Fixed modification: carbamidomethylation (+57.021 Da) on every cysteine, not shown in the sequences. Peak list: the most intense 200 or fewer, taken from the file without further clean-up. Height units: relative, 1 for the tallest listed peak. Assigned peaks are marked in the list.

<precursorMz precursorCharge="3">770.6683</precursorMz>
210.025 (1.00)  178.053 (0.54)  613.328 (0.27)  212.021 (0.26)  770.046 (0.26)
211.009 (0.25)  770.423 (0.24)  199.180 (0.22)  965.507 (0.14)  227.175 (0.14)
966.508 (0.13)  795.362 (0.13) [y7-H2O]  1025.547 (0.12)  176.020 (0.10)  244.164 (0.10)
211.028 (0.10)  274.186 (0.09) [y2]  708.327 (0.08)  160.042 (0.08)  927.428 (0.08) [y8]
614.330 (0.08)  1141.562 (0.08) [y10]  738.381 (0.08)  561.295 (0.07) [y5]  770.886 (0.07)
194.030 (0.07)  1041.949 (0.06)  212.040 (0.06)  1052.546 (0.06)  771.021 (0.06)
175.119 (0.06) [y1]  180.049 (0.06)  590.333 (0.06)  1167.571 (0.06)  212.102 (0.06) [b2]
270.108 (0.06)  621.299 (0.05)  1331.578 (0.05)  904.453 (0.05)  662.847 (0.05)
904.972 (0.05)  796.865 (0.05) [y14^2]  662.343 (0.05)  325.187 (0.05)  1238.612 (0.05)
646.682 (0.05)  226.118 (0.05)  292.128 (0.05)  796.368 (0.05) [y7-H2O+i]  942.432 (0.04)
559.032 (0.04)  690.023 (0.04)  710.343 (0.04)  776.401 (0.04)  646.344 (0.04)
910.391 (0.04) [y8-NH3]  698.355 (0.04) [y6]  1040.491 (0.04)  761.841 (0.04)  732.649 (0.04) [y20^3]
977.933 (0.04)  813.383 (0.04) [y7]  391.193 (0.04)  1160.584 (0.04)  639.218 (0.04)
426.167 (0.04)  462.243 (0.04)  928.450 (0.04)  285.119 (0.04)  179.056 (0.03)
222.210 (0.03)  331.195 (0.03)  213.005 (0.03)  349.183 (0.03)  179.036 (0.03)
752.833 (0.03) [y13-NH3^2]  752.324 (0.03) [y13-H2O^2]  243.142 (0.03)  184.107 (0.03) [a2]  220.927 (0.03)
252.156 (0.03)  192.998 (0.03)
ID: NPGDGNYACGYTLNDHSAEVR
ID confidence: good
Competing matches: none in contention
Mods: only the fixed ones
Elemental formula: C95H140N30O36S
Calculated monoisotopic mass: 2308.9767 Da
Error: +2.7 ppm
Matched intensity: 13%
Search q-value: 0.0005
Neutral mass: 2308.983 Da
Stretches of unproven order: G3-Y7, A8-Y11, T12-L13, S17-E19

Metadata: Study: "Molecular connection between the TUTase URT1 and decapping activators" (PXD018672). The sample originates from Arabidopsis thaliana. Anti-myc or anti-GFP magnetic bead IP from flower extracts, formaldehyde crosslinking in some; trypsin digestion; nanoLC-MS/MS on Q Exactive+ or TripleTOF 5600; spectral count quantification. The peptides result from digestion with trypsin.